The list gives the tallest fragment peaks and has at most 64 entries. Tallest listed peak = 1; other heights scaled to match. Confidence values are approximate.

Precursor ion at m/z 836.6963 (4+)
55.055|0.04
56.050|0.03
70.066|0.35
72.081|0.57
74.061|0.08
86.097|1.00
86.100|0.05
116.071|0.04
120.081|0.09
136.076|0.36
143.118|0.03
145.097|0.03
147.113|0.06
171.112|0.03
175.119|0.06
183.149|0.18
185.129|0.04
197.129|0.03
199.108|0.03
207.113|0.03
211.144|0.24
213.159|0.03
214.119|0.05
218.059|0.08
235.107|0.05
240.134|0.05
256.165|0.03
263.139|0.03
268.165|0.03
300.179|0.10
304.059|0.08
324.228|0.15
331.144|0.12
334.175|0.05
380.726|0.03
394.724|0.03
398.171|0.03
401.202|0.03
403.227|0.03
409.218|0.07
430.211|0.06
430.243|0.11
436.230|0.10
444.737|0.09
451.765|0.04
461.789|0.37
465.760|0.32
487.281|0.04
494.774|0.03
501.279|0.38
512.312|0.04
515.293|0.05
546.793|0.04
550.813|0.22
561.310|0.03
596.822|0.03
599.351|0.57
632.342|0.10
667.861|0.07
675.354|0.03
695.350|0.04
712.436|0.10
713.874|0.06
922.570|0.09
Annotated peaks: y1 +R at 175.119, y3 +VE at 403.227, y5 +PV at 599.351, y5^2 at 300.179, y6 +L at 712.436, y8 +PI at 922.570, y8^2 at 461.789, y9^2 +T at 512.312, b2 +LG at 171.112, b4 +HQ at 436.230, b7 +PAA at 675.354, b8^2 +L at 394.724, b9^2 +A at 430.243, b10^2 +A at 465.760, b11^2 +A at 501.279, b12^2 +V at 550.813, b13^2 +Y at 632.342, b14^2 +A at 667.861, a2 at 143.118, int PI-CO at 183.149, int AL at 185.129, int PV at 197.129, int TP at 199.108, int YA-CO at 207.113, int PI at 211.144, int AAA at 214.119, int YA at 235.107, int PAA at 240.134, int AAL at 256.165, int VY at 263.139, int PIL at 324.228, int AVY at 334.175, int YAY at 398.171, imm(P) at 70.066, imm(V) at 72.081, imm(T) at 74.061, imm(L/I) at 86.097, imm(Y) at 136.076
Top candidate: LGHQPAALAAAVYAYAC(cam)NIHDLTPILPVVER, confident, 99%
PTMs: carbamidomethylation on C17 | Precursor error: +0.4 ppm | Matched intensity: 82% | Backbone bonds with an ion: 16 of 30 | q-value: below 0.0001 | Protein match: nitric oxide dioxygenase (CNAG_01464, J9VW78) | Organism: Cryptococcus neoformans | Order taken from the database: L1-G2, H3-Q4, P5-A7, Y15-L22, P24-I25, P27-V28, V29-E30

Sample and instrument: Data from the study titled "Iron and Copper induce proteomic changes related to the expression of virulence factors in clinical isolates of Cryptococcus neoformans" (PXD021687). Biological source: Cryptococcus neoformans VNI. Digested with trypsin. Measured on Q Exactive HF.